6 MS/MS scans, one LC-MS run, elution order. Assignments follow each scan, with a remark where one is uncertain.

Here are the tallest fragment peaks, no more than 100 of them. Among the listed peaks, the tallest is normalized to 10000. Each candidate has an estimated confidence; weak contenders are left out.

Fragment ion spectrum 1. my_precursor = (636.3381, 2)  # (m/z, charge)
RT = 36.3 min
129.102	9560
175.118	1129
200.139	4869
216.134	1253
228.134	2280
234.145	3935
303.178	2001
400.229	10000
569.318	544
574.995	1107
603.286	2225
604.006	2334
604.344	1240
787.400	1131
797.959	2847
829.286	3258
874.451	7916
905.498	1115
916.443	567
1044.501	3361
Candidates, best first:
  KVQEAIGQDGAR (confidence 99%)
Labelled peaks: 175.118 y1; 303.178 y3; 603.286 y6; 787.400 y8; 916.443 y9; 1044.501 y10

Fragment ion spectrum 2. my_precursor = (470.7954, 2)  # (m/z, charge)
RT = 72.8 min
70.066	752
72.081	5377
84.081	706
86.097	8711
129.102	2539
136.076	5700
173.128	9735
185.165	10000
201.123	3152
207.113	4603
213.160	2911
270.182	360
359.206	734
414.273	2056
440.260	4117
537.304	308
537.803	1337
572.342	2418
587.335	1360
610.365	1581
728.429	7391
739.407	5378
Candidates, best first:
  LVGVASPVAK (confidence 80%)
Labelled peaks: 414.273 y4; 572.342 y6; 728.429 y8; 213.160 b2; 270.182 b3; 129.102 y1-H2O; 201.123 y2-NH3; 185.165 a2; 70.066 imm. P; 72.081 imm. V; 84.081 imm. K-NH3; 86.097 imm. L/I

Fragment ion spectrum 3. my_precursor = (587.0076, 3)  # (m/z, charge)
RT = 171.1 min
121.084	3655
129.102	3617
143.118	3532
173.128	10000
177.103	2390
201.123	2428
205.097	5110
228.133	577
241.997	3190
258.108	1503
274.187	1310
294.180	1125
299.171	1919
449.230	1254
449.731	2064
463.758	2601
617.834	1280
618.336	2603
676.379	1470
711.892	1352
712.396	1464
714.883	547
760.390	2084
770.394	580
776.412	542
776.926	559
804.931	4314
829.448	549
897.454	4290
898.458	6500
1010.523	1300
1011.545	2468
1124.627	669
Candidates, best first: no confident match

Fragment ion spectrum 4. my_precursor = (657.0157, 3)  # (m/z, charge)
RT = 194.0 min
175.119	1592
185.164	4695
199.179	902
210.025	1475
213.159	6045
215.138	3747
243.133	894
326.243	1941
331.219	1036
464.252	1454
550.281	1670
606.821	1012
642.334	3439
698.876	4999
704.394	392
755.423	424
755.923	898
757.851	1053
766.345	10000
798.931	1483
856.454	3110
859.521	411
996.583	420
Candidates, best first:
  GSIDSLLALGDAIPAEDRR (confidence 75%)
  GSIDSLLALGEAIPADDRR (confidence 20%)
Labelled peaks (best match): 175.119 y1; 331.219 y2; 856.454 y7; 464.252 y8++; 550.281 y10++; 606.821 y11++; 642.334 y12++; 698.876 y13++; 755.423 y14++; 798.931 y15++

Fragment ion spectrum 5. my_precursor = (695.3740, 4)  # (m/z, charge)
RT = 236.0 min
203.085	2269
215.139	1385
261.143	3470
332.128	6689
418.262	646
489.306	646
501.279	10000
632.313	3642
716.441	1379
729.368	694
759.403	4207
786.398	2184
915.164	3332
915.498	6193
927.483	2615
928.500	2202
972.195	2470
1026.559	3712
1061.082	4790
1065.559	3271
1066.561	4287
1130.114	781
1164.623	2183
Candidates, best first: unidentified

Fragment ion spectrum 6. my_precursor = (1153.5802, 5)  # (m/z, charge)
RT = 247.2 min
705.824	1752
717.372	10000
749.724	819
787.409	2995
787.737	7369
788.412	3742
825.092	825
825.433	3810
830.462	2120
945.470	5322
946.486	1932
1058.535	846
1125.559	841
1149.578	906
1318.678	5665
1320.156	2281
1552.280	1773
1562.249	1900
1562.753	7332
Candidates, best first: no confident match

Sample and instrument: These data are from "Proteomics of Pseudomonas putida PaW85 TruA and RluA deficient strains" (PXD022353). Sample: Pseudomonas putida KT2440. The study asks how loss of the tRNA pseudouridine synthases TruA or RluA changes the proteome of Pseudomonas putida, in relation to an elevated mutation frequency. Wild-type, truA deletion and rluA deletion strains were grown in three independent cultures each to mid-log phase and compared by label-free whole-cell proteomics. Conditions of this sample: strain: PaW85 (KT2440 isogenic); material: whole cells; genotype: wild type; medium: M9 glucose + casamino acids; time: mid-log phase. Protease used: trypsin. Note that the instrument was LTQ Orbitrap XL.